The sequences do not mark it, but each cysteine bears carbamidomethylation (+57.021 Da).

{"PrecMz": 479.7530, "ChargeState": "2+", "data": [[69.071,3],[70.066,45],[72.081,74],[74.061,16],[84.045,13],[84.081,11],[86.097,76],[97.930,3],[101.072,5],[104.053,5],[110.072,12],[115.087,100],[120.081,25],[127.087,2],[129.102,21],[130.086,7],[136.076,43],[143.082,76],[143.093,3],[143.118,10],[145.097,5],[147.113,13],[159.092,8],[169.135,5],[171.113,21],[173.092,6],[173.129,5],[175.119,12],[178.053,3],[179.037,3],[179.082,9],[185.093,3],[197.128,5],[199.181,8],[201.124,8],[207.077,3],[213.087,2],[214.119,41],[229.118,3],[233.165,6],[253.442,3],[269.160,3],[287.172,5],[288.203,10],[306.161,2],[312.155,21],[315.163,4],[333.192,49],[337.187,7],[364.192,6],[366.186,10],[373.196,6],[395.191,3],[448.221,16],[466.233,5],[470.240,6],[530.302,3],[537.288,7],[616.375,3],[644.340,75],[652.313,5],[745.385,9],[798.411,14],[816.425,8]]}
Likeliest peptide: (carb)-VATPVDWK, 85%
Theoretical neutral mass: 957.4920 Da
Error: -0.6 ppm
Matched intensity: 65%
Backbone bonds with an ion: 6 of 7
Residues whose order the peaks leave open: P4-V5
Peaks accounted for: a1 at 115.087 | b1 at 143.082 | y5 at 644.340 | imm(V) at 72.081 | y2 at 333.192 | imm(P) at 70.066 | b2 at 214.119 | y1-H2O at 129.102 | internal PVD at 312.155 | imm(T) at 74.061 | y3 at 448.221 | y7-H2O at 798.411 | y1 at 147.113 | imm(K-NH3) at 84.081 | y6 at 745.385 | y7 at 816.425 | imm(W) at 159.092 | y1-NH3 at 130.086 | y6-H2O^2 at 364.192 | y6^2 at 373.196 | internal AT at 173.092 | internal AT-CO at 145.097 | internal PV at 197.128 | internal PV-CO at 169.135 | a3 at 287.172 | b3 at 315.163

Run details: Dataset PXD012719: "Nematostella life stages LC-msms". Taxon: Nematostella vectensis. The protein sample was treated with trypsin for digestion. The experiment used Q Exactive as its mass spectrometer. These are deconvoluted peaks, so an ion of higher charge, the precursor included, can appear at its 1+ m/z.